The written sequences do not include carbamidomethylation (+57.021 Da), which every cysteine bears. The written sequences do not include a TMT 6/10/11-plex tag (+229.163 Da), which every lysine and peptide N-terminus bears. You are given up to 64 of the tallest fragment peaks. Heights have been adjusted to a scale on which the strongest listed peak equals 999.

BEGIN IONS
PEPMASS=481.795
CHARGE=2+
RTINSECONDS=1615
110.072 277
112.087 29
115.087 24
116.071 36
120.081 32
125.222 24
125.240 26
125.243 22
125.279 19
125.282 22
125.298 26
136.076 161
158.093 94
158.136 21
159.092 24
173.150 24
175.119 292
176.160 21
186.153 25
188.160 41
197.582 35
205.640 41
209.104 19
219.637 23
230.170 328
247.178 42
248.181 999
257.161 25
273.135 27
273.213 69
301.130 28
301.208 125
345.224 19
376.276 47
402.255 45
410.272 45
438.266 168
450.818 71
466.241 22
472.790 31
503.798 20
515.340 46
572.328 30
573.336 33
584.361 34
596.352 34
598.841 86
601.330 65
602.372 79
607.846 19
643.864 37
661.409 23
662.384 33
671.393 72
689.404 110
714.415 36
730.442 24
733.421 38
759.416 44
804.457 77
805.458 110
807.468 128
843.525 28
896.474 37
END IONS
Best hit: ATLSSVR
Probability correct: 75%
Next best: ATISSVR - 20%
I/L variants: identical fragment masses.
Observed mass: 961.575 Da
Interpreted peaks (best match): 112.09 R-NH3 immonium, 158.09 y1-NH3, 175.12 y1, 230.17 intact tag, 257.16 y2-NH3, 273.21 a1, 301.21 b1, 402.26 b2, 472.79 prec-H2O^2, 515.34 b3, 584.36 b4-H2O, 602.37 b4, 661.41 a5, 662.38 y6, 671.39 b5-H2O, 689.40 b5

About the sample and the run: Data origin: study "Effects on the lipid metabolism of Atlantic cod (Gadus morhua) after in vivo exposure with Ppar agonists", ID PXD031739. The material is from Gadus morhua. Conditions of this sample: material: liver. The peptides come from proteins digested with trypsin. Fragmentation by HCD; spectra measured on Q Exactive.